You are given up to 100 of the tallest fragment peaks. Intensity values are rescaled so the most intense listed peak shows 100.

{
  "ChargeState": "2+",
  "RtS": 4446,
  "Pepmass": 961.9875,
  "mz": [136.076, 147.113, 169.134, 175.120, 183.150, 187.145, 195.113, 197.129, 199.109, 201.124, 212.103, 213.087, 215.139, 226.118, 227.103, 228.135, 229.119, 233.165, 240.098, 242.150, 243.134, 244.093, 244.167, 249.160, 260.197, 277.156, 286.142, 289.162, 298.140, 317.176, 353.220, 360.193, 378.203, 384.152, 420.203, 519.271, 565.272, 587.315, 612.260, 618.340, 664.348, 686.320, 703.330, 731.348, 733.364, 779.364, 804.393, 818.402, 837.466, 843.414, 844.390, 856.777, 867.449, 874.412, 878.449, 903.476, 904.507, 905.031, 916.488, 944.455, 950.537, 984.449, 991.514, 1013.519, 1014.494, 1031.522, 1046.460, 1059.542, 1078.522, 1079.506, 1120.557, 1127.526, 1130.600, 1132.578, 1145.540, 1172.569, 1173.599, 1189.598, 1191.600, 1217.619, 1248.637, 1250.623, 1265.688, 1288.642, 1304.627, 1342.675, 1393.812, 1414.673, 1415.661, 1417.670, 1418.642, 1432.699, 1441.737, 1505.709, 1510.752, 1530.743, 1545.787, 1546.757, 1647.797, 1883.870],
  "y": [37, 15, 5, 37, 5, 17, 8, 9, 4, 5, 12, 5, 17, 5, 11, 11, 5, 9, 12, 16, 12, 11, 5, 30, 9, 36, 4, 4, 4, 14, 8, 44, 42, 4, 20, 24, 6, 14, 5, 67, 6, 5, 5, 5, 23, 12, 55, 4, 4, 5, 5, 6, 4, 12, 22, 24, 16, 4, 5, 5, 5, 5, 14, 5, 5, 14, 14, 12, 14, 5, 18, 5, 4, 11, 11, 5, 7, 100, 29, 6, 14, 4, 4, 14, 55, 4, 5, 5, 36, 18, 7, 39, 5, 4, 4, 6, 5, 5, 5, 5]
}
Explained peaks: Y immonium 136.076, y1+ 175.120, int(TL-CO) 187.145, int(TL-H2O) 197.129, int(TL) 215.139, int(QV) 228.135, int(LQ) 242.150, int(QD) 244.093, a2+ 249.160, b2+ 277.156, int(VAD) 286.142, y2+ 289.162, b3-H2O+ 360.193, b3+ 378.203, y3+ 420.203, y4+ 519.271, y5+ 618.340, y6+ 733.364, y7+ 804.393, y8+ 903.476, y9-H2O+ 1013.519, y9-NH3+ 1014.494, y9+ 1031.522, y10+ 1132.578, y11-NH3+ 1172.569, y11+ 1189.598, y12+ 1304.627, y13-H2O+ 1414.673, y13-NH3+ 1415.661, y13+ 1432.699, y14+ 1545.787
Rank 1: LYTLQDGTQVADVVMNR
Confidence: 0.99
Modifications: none; Theoretical neutral mass: 1921.9568 Da; Precursor mass error: +1.9 ppm; Explained intensity: 59%; Bonds covered: 15 of 16; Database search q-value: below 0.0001; Order not fixed by the main ion series: L1-Y2

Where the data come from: The sample material stems from Ovis aries. Conditions of this sample: material: primary lymphatic muscle cells (cultured); medium: DMEM high glucose with 10% fetal bovine serum; pooling: cells pooled from three sheep by leg of origin. Enzyme: trypsin. The measurements were made on Q Exactive.